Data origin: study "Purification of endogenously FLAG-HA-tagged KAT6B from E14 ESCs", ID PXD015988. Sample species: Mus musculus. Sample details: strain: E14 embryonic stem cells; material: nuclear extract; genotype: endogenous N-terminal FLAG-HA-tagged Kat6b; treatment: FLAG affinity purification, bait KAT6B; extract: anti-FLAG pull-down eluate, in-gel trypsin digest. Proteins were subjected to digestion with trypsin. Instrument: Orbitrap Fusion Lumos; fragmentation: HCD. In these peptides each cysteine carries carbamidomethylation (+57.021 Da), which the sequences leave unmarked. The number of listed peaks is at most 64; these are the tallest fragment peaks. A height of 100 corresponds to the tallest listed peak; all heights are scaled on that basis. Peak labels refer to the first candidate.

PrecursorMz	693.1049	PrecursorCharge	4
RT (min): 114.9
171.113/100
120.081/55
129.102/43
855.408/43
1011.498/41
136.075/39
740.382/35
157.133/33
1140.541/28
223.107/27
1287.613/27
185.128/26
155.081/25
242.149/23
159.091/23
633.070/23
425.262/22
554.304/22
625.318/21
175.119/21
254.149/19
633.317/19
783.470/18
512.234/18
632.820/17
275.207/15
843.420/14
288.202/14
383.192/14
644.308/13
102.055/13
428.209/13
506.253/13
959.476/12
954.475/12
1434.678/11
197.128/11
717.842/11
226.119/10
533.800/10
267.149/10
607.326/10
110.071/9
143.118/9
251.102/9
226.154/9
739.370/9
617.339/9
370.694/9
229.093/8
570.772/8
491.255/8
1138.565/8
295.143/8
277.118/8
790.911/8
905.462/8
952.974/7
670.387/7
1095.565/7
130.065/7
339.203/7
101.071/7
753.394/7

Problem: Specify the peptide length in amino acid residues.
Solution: 24 residues in total.

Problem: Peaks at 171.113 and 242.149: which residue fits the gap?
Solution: Here the gap is 71.036, a match for alanine (A) with its residue mass of 71.037.

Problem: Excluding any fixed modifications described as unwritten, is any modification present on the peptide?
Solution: No, nothing to report.

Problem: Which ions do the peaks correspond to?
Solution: 175.119: y1 +R, 288.202: y2 +I, 425.262: y3 +H, 554.304: y4 +E, 740.382: y5 +W, 370.694: y5²⁺, 855.408: y6 +D, 428.209: y6²⁺, 954.475: y7 +V, 1011.498: y8 +G, 506.253: y8²⁺, 1140.541: y9 +E, 570.772: y9²⁺, 1287.613: y10 +F, 644.308: y10²⁺, 1434.678: y11 +F, 717.842: y11²⁺, 843.420: y21³⁺, 632.820: y21⁴⁺, 171.113: b2 +IG, 242.149: b3 +A, 339.203: b4 +P, 143.118: a2, 155.081: internal-PG, 226.119: internal-GAP, 229.093: internal-NN, 254.149: internal-PGV, 267.149: internal-FF-CO, 277.118: internal-FE, 295.143: internal-FF, 383.192: internal-PGVE, 512.234: internal-PGVEE, 625.318: internal-PGVEEI, 102.055: imm E, 110.071: imm H, 120.081: imm F, 159.091: imm W, 633.070: y21⁴⁺+i, 633.317: y21⁴⁺+2i

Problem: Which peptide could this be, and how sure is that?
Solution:
- IGAPGVEEIKNNLFFEGVDWEHIR | very strong